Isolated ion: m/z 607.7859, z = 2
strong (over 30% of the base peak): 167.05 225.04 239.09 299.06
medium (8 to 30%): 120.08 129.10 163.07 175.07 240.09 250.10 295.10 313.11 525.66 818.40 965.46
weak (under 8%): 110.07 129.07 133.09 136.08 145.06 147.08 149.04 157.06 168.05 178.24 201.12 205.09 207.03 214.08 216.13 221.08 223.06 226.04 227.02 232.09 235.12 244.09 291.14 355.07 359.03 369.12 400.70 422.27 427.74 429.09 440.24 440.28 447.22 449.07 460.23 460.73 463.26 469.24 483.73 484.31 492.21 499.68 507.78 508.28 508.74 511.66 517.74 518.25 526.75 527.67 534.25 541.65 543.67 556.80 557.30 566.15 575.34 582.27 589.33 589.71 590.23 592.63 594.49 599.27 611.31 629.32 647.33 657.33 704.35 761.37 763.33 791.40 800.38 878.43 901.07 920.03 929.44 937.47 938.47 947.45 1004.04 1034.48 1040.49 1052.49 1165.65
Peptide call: SSSKGSLGGGFSSG
Confidence in the match: almost certain
PTMs: none
Calculated mass: 1213.5575 Da
Mass error: -0.2 ppm
Backbone bonds with an ion: 9 of 13
Protein match: Keratin, type I cytoskeletal 10 (KRT10, P13645)
Peak identities: 120.08 = Imm-F | 145.06 = y2-H2O | 147.08 = a2 | 157.06 = b2-H2O | 163.07 = y2 | 175.07 = b2 | 232.09 = y3-H2O | 244.09 = b3-H2O | 250.10 = y3 | 400.70 = b10-H2O++ | 447.22 = b5 | 517.74 = b12-H2O++ | 526.75 = b12++ | 534.25 = b6 | 599.27 = precursor-NH3++ | 629.32 = b7-H2O | 647.33 = b7 | 704.35 = b8 | 761.37 = b9 | 800.38 = b10-H2O | 818.40 = b10 | 937.47 = a11 | 938.47 = a11 isotope | 947.45 = b11-H2O | 965.46 = b11 | 1034.48 = b12-H2O | 1040.49 = y12 | 1052.49 = b12

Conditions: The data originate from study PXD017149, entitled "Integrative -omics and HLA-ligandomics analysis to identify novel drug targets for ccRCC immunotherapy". Material from Homo sapiens was analysed. Sample details: material: tumor tissue; clinical group: clear cell renal cell carcinoma; extract: HLA class II peptides (Tü39 and L243 immunoprecipitation). Protease treatment was omitted before the peptides were measured. Spectra were recorded on LTQ Orbitrap using HCD fragmentation.